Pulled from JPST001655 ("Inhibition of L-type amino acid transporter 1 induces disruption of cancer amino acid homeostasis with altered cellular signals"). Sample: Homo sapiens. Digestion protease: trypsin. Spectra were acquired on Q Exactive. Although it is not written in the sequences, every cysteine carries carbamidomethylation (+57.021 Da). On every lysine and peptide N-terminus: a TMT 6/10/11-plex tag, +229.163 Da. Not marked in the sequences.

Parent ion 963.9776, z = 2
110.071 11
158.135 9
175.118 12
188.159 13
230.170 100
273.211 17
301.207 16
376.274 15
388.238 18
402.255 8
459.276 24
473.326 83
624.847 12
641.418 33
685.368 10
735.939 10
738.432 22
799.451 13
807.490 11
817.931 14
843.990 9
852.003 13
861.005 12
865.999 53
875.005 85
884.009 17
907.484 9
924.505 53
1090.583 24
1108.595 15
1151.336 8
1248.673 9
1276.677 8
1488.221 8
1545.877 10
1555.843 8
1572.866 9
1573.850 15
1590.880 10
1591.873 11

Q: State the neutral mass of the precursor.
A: 1925.941 Da, where the mass equals 2 times (m/z − 1.00728).

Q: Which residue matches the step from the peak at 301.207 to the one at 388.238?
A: Between the peaks lies a gap of 87.031, matching serine (S), for which the residue mass is 87.032.

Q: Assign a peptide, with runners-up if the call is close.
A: ASAPERT(ph)PS(ph)PAPK
Confidence in the match: secure

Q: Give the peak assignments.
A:
376.274 y1
473.326 y2
641.418 y4
301.207 b1
388.238 b2
459.276 b3
685.368 b5
807.490 y6-H3PO4
924.505 b7-H3PO4
273.211 a1
230.170 whole tag

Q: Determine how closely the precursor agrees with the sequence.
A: m/z (calc) = 963.9782; error = -0.6 ppm.

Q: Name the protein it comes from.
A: Putative methyltransferase NSUN5C (NSUN5P2, Q63ZY6), residues 252 to 264 (not unique: other genes encoding it, 1).

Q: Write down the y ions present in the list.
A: y1, y2 and y4.

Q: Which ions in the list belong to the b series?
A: b1, b2, b3 and b5.